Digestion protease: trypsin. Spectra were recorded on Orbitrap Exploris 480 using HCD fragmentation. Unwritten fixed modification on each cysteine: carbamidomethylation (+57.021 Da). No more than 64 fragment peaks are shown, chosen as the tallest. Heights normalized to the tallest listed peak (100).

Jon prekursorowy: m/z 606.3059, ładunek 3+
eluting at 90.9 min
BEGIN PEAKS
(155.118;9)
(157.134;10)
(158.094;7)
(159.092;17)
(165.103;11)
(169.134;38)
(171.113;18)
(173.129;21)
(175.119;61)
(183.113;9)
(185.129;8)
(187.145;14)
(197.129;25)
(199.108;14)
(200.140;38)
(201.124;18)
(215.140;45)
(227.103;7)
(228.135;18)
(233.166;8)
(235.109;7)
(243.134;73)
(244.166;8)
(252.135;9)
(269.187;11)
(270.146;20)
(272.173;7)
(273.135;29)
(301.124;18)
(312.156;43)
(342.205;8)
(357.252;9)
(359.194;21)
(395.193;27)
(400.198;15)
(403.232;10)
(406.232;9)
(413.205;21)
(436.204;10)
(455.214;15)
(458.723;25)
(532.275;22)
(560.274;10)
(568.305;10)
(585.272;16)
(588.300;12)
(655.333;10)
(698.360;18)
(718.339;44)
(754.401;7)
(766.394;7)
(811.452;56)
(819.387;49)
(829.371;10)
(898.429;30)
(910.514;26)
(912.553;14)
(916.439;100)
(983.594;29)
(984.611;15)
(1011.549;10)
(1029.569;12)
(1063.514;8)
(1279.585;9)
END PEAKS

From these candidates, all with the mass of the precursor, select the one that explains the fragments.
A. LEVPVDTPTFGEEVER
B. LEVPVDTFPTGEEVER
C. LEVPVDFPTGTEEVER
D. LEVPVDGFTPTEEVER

Candidate B.

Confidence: 99%
Annotated peaks: 158.094 y1-17, 175.119 y1, 215.140 a2, 243.134 b2, 312.156 int. PVD, 342.205 b3, 403.232 y3, 413.205 int. PVDT, 458.723 y8^2, 532.275 y4, 560.274 int. PVDTF, 718.339 y6, 754.401 b7, 819.387 y7, 898.429 y8-18, 916.439 y8, 1063.514 y9, 1279.585 y11